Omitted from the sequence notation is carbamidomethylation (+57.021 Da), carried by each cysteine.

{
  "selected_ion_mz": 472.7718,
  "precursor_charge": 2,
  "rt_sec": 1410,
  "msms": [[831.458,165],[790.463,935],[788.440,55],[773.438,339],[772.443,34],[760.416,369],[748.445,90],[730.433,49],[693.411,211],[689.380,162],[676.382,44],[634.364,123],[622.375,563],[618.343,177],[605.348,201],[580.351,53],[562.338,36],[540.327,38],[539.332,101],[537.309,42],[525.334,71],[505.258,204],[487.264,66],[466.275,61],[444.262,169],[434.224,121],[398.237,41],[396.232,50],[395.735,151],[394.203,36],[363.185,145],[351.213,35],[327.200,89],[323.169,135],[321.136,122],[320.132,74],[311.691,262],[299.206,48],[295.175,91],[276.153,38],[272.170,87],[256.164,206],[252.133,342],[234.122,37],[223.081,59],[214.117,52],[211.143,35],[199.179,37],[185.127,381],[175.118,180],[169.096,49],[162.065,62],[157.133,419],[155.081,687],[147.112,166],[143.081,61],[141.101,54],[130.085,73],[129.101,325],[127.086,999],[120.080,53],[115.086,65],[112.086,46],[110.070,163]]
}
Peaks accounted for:
157.133: a2
185.127: b2
760.416: y8
129.101: y1-H2O
256.164: b3
505.258: y5
618.343: y6
147.112: y1
831.458: y9
689.380: y7
363.185: y3
434.224: y4
327.200: b4
130.085: y1-NH3
214.117: int AAA
299.206: a4
276.153: y2
Putative IDs:
* LAAALAASEK 99%
Formula: C41H73N11O14
Calculated monoisotopic mass: 943.5338 Da
Explained intensity: 30%
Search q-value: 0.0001
Source protein: Microtubule-associated serine/threonine-protein kinase 2 (MAST2, Q6P0Q8)
Position in protein: 1411-1420
Measured neutral mass: 943.529 Da

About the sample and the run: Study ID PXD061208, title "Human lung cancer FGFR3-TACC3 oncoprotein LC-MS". The sample comes from Homo sapiens. The study looks for interaction partners that may mediate oncogenesis driven by the FGFR3-TACC3 fusion in lung cancer. FLAG immunoprecipitates from A549 cells expressing FGFR3 or one of two FGFR3-TACC3 fusion variants (FTS, FTL) were analysed by label-free quantitative proteomics. Sample conditions: strain: A549; material: cell lysate immunoprecipitate; extract: anti-FLAG immunoprecipitation. enzyme=trypsin. MS instrument: Orbitrap Exploris 480 | fragmentation: HCD.